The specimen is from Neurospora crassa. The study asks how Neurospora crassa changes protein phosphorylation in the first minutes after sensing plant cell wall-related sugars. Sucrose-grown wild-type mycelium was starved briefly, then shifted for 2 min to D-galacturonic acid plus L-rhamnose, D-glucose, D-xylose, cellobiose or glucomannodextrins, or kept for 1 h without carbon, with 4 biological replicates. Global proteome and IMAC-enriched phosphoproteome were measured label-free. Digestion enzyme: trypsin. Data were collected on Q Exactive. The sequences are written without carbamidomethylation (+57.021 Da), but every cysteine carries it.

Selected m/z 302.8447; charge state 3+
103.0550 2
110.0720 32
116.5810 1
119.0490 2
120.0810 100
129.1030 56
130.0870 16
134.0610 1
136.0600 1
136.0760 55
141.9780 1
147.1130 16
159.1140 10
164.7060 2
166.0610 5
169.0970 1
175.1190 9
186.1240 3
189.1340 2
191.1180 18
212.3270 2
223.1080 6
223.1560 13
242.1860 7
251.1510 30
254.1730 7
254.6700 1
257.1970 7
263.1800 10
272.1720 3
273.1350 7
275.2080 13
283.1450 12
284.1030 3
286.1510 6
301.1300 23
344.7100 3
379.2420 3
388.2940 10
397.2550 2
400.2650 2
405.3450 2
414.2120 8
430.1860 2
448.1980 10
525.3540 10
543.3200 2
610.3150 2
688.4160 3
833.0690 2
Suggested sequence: AFYHLKK
Estimated confidence: very high
Modifications: none | Calculated mass: 905.5123 Da | Precursor mass error: -0.1 ppm | Share of listed intensity explained: 82% | Bond coverage: 5 of 6 | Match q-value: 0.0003 | Precursor neutral mass: 905.512 Da
Assigned peaks:
110.0720  imm H
120.0810  imm F
129.1030  y1-H2O
130.0870  y1-NH3
136.0760  imm Y
147.1130  y1
191.1180  a2
223.1560  internal HL-CO
242.1860  internal LK
251.1510  internal HL
254.6700  y4-NH3 2+
257.1970  y2-H2O
263.1800  y4 2+
273.1350  internal YH-CO
275.2080  y2
301.1300  internal YH
344.7100  y5 2+
388.2940  y3
414.2120  internal YHL
448.1980  internal FYH
525.3540  y4
688.4160  y5